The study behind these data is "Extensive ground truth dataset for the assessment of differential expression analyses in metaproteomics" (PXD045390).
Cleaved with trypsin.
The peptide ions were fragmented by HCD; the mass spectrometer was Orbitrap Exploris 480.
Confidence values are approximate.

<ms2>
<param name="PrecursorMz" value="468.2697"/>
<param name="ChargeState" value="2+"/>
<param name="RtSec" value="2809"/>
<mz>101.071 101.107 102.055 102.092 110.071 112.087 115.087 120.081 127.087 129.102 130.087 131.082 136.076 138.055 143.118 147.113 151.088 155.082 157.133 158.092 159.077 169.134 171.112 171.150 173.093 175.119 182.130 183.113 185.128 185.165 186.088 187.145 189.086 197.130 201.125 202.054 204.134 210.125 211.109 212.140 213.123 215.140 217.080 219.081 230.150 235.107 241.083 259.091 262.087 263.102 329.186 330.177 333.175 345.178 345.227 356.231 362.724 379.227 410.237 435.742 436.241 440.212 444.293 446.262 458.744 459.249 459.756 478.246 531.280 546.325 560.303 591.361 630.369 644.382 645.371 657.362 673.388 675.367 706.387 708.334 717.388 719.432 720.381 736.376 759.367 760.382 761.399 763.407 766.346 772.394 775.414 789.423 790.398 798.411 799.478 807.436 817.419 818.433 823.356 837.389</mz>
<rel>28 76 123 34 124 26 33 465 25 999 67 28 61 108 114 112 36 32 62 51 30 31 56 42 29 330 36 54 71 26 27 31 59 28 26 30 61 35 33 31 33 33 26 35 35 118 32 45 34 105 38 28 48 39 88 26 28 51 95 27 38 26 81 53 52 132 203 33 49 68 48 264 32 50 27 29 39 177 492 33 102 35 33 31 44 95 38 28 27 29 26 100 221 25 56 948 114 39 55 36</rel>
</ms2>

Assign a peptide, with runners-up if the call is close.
{"KTDFVGIR": "99%"}

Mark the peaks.
101.107 [a1], 112.087 [imm R-NH3], 120.081 [imm F], 143.118 [internal GI-CO], 158.092 [y1-NH3], 171.112 [internal GI], 175.119 [y1], 189.086 [internal TD-CO], 212.140 [b2-H2O], 213.123 [b2-NH3], 217.080 [internal TD], 230.150 [b2], 235.107 [internal DF-CO], 263.102 [internal DF], 345.178 [b3], 345.227 [y3], 444.293 [y4], 459.756 [p-NH3++], 591.361 [y5], 706.387 [y6], 789.423 [y7-H2O], 807.436 [y7]

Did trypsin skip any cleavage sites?
1 missed, following K1.

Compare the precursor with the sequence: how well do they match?
Computed m/z 468.2691, giving +1.3 ppm error.